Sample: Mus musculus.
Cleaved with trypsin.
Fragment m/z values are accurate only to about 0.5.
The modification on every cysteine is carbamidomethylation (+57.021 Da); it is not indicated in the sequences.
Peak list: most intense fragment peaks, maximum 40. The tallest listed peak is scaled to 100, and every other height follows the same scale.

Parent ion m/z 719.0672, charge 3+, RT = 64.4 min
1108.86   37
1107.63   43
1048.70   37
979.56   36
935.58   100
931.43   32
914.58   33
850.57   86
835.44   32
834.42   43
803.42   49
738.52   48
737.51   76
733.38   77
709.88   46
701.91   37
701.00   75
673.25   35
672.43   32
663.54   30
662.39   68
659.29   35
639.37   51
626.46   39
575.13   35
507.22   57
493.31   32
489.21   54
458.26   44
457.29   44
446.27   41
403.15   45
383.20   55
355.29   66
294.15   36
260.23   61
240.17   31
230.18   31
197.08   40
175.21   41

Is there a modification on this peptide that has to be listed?
No, there is none to report.

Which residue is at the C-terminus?
The residue is lysine (K).

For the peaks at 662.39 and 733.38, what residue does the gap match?
The gap is 70.99, which matches alanine (A), residue mass 71.04.

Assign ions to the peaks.
260.23 y2, 446.27 y4, 662.39 y6, 733.38 y7, 834.42 y8, 935.58 y9, 1048.70 y10, 709.88 y13++, 355.29 b3, 737.51 b7, 850.57 b8, 979.56 b9, 1107.63 b10, 663.54 y6 isotope

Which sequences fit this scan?
KLLPDAVLEQLTTASEADIK [99%]